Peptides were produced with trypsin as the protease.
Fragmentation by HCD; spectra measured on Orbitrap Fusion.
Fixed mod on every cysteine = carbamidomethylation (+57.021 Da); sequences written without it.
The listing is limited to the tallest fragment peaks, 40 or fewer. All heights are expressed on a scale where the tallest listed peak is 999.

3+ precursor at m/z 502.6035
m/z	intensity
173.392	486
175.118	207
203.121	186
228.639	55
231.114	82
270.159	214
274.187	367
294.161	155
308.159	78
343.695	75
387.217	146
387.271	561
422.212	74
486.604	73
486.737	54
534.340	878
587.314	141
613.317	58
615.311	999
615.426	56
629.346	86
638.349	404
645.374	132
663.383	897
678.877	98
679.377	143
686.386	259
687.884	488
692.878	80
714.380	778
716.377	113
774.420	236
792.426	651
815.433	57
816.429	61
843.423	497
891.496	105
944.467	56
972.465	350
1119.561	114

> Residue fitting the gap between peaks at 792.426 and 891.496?
The match is valine (V): gap 99.070, residue mass 99.068.

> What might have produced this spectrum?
{"MVRPMVEEFLVR": "99%"}

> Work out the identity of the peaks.
615.31: b5, 663.38: y5, 534.34: y4, 714.38: b6, 792.43: y6, 387.27: y3, 843.42: b7, 687.88: y11++, 638.35: y10++, 274.19: y2, 972.47: b8, 686.39: a6, 774.42: y6-H2O, 175.12: y1, 203.12: a2, 387.22: b3, 679.38: y11-H2O++ isotope, 587.31: a5, 645.37: y5-H2O, 891.50: y7, 678.88: y11-H2O++, 629.35: y10-H2O++, 231.11: b2, 308.16: b5++, 422.21: b7++, 815.43: a7, 944.47: a8, 486.74: b8++

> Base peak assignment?
m/z 615.311 is identified as b5, representing the first 5 residues (MVRPM), charge 1+.

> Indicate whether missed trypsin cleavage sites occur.
No missed cleavages.

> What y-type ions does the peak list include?
y1, y2, y3, y4, y5, y6, y7, y10 and y11.